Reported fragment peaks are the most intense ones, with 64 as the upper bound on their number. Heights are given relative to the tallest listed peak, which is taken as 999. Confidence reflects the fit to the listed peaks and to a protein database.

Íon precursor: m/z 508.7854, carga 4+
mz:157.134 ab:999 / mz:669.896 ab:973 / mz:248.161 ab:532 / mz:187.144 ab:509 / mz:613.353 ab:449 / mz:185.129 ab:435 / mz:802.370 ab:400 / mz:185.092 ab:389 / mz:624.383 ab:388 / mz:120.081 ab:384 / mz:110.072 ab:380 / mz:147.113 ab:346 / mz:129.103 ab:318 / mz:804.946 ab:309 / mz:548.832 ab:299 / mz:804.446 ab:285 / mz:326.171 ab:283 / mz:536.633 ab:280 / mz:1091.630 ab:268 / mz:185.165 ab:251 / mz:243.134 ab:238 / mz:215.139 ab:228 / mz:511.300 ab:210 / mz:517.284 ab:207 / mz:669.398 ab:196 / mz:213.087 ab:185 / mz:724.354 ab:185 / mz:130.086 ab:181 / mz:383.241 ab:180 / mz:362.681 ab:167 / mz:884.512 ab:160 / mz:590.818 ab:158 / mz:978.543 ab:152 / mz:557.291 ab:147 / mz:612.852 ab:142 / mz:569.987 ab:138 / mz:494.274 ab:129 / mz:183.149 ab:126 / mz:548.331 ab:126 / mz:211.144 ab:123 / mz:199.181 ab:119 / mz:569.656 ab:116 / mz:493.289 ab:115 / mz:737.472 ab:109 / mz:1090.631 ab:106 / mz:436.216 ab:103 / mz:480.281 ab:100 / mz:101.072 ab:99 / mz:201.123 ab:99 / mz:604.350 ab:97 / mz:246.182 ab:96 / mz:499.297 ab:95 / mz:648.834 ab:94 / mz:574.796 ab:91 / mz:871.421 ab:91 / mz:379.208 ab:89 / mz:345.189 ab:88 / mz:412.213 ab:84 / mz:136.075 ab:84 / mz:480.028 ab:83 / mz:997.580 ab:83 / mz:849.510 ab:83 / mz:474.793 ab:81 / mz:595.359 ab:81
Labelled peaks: 147.113 is y1; 246.182 is y2; 383.241 is y3; 511.300 is y4; 624.383 is y5; 737.472 is y6; 804.446 is y13²⁺; 536.633 is y13³⁺; 569.656 is y14³⁺; 480.028 is y16⁴⁺; 213.087 is b2; 326.171 is b3; 517.284 is b9²⁺; 345.189 is b9³⁺; 574.796 is b10²⁺; 129.103 is y1-H2O; 130.086 is y1-NH3; 493.289 is y4-H2O; 494.274 is y4-NH3; 185.092 is a2; 379.208 is LQH internal; 724.354 is PRFHAD internal; 101.072 is imm. Q; 110.072 is imm. H; 120.081 is imm. F; 480.281 is y16⁴⁺ 13C; 569.987 is y14³⁺ 13C; 804.946 is y13²⁺ 13C
Peptide call: DPLVPRFHADFLLQHVK
Conf.: 99%
Formula: C96H146N26O23; Calculated mass: 2031.1054 Da; Precursor mass error: +3.5 ppm; Bonds covered: 12 of 16; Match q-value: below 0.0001; Source protein: Serine hydrolase BPHL (Bphl, Q8R164); Residues: 244-260; Organism: Mus musculus

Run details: In terms of species, the sample is from Mus musculus. Recorded for this sample: strain: C57BL/10J; extract: SDS lysate, MED FASP LysC and trypsin digest. Digestion enzyme: trypsin. How were the spectra acquired? On Q Exactive HF, using HCD.